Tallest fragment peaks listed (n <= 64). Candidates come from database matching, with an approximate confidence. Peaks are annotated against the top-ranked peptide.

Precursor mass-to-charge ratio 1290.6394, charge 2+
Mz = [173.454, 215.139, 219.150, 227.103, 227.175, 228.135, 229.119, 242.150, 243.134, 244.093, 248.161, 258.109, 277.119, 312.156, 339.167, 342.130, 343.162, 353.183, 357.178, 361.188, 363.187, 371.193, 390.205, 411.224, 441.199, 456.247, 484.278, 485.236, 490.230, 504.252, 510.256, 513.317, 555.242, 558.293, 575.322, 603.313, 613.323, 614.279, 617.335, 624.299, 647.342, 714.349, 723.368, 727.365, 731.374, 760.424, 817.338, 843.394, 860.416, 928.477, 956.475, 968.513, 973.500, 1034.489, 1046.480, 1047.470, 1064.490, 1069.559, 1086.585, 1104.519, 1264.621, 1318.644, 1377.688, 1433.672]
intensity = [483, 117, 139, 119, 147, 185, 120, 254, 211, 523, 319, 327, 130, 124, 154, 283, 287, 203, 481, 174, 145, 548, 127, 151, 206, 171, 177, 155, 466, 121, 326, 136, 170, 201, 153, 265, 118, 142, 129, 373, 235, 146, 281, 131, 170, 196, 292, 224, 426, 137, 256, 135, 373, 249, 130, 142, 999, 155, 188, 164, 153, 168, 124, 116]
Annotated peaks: 248.161 y2 +TK, 363.187 y3 +D, 510.256 y4 +F, 624.299 y5 +N, 723.368 y6 +V, 1064.490 y9 +PED, 1377.688 y12 +LSL, 647.342 b5, 760.424 b6 +I, 1104.519 b9 +NDD, 1046.480 y9-H2O, 1047.470 y9-NH3, 339.167 internal EIN-H2O, 342.130 internal PED, 343.162 internal IND, 357.178 internal EIN, 361.188 internal VNF, 390.205 internal LEF, 441.199 internal PEDV, 555.242 internal PEDVN
Top hit: KLEFEINDDVLSLPEDVNFDTK [99%]
Mods: none
Elemental formula: C115H178N26O41
Calculated monoisotopic mass: 2579.2643 Da
Cleavages seen: 10 of 21
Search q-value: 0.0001
Protein match: Sigma-70 region 2 (HMPREF0397_0563, D5RBH8)
Protein positions: 72-93
Observed mass: 2579.264 Da
Order taken from the database: K1-E5, N7-D9, L11-L13, P14-D16, T21-K22

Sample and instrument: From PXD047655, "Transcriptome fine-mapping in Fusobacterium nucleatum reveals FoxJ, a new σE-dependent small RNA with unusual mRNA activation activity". Species: Fusobacterium nucleatum subsp. nucleatum ATCC 23726. Sample conditions: strain: ATCC 23726; material: cells; genome: NZ_CP028109.1. The digesting enzyme was trypsin. Instrument: Orbitrap Fusion, HCD.